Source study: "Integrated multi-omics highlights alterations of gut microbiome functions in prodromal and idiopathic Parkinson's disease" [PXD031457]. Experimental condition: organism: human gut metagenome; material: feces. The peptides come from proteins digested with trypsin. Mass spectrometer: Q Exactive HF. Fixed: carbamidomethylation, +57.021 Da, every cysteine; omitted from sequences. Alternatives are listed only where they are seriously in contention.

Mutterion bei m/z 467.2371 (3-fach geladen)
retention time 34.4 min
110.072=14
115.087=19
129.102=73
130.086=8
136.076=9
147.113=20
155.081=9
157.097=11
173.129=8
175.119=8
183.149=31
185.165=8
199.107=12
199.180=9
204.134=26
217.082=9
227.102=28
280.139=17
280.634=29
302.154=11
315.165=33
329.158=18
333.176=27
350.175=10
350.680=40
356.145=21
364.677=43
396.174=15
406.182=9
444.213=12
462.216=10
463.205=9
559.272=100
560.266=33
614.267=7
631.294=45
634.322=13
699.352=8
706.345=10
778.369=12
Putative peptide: GPNHGPAPIPEEGK
Confidence: almost certain
Mods: none; Formula: C61H94N18O20; Mass error: +0.2 ppm; Cleavages seen: 11 of 13; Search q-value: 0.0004
Ion assignments: 110.072 = imm. H, 129.102 = y1-H2O, 130.086 = y1-NH3, 147.113 = y1, 155.081 = b2, 199.107 = internal PE-CO, 204.134 = y2, 227.102 = internal PE, 280.139 = y5²⁺, 280.634 = b6²⁺, 315.165 = y3-H2O, 333.176 = y3, 356.145 = internal PEE, 364.677 = b8²⁺, 406.182 = b4, 444.213 = y4-H2O, 462.216 = y4, 463.205 = b5, 559.272 = y5, 614.267 = b7-NH3, 631.294 = b7